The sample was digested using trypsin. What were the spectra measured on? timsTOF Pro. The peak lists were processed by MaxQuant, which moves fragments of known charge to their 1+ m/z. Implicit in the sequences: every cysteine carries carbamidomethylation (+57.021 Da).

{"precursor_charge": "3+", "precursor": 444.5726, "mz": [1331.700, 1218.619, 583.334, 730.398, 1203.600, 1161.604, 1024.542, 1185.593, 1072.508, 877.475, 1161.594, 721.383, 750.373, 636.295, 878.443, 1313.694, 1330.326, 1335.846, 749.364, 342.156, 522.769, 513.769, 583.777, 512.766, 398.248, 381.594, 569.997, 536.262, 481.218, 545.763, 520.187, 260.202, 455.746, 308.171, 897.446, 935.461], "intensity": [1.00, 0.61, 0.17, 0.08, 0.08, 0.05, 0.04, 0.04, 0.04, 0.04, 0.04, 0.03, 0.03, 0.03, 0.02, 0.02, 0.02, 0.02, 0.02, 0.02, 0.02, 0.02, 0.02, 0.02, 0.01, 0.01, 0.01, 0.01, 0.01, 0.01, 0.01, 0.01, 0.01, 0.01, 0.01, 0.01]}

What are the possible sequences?
* IGHFFFWHLK, high

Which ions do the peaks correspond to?
583.334 [y4+], 730.398 [y5+], 877.475 [y6+], 1024.542 [y7+], 512.766 [y7++], 1161.604 [y8+], 1218.619 [y9+], 308.171 [b3+], 749.364 [b6+], 935.461 [b7+], 1072.508 [b8+], 1185.593 [b9+], 721.383 [a6+], 1331.700 [prec+], 342.156 [GHF internal]

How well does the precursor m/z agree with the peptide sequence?
Theory gives m/z 444.5731; the error is then -1.1 ppm.